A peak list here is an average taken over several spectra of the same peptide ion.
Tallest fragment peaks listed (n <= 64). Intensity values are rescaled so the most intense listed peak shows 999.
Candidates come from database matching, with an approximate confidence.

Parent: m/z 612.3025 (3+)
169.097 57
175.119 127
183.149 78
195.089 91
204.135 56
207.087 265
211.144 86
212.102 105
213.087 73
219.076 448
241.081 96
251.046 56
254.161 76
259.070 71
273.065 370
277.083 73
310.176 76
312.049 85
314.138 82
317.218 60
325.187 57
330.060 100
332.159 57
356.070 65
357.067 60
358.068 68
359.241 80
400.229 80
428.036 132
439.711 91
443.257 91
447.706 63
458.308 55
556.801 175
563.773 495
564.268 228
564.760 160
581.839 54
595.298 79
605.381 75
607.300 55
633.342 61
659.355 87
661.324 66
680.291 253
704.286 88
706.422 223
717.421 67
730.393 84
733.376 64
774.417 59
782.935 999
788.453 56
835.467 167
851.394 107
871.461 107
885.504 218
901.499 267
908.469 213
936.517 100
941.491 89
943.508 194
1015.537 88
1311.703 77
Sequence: E(pyro)EGANKSSNTETFVAIR
Assignment confidence: highly likely
Alternative assignments: none found
Modified residues: cyclisation to pyroglutamate on E1; Formula: C77H123N23O29; Calculated monoisotopic mass: 1833.8857 Da; Explained intensity: 15%; Bond coverage: 8 of 16; Source protein: Glucose-6-phosphate 1-dehydrogenase (zwf, P0AC53); Order not shown by the fragments: E1-E2, G3-N9, A15-I16
Fragment annotation: {"175.119": "y1 +R", "359.241": "y3 +AI", "458.308": "y4 +V", "605.381": "y5 +F", "706.422": "y6 +T", "835.467": "y7 +E", "936.517": "y8 +T", "241.081": "b2 +E(pyro)E", "680.291": "b7-H2O", "213.087": "a2"}

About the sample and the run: The sample was sourced from Escherichia coli. Precursors were fragmented using HCD.